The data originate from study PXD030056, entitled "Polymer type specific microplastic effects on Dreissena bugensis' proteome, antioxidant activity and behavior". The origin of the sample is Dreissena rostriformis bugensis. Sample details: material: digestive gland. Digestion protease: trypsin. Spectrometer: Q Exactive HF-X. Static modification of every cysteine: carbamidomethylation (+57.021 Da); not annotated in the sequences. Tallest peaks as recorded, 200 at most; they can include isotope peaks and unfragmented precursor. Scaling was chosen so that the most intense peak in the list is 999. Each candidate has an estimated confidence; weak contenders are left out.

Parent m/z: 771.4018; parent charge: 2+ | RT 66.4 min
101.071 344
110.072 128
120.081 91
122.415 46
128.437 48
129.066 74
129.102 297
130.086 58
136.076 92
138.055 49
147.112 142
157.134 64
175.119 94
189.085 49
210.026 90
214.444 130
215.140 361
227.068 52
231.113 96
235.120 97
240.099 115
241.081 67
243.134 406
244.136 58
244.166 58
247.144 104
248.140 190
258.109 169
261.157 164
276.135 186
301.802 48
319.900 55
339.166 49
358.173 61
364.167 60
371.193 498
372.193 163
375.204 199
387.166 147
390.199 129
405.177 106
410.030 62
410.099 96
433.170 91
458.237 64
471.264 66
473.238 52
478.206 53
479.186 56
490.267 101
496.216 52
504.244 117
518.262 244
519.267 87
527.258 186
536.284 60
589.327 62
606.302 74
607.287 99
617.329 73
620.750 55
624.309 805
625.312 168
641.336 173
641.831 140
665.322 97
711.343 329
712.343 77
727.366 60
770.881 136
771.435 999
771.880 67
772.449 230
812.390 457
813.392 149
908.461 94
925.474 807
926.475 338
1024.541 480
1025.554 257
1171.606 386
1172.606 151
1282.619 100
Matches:
1) IEQFVLTSPHENK [confident]
Precursor mass error: +0.3 ppm; Share of listed intensity explained: 70%; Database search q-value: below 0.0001; Source protein: serine--tRNA ligase (DPMN_004336, A0A9D4MSH3)
Identified fragments:
ion	m/z
y8	925.474
y5	624.309
b3	371.193
y9	1024.541
y7	812.390
b2	243.134
y10	1171.606
a2	215.140
imm Q	101.071
y8+i	926.475
y6	711.343
y1-H2O	129.102
y9+i	1025.554
b4	518.262
int. QFV	375.204
int. QF-CO	248.140
int. QF	276.135
y4	527.258
int. EQ	258.109
y5+i	625.312
y2	261.157
b3+i	372.193
y10+i	1172.606
y7+i	813.392
int. EQF-H2O	387.166
y1	147.112
y3	390.199
imm H	110.072
int. EQFV	504.244
int. EQ-H2O	240.099
int. EQF	405.177
int. FV	247.144
a4	490.267
y5-NH3	607.287
int. PH	235.120
imm F	120.081
b4+i	519.267
y6+i	712.343
y5-H2O	606.302
b5	617.329
y1-NH3	130.086
b2+i	244.136
int. PHEN	478.206
int. TS	189.085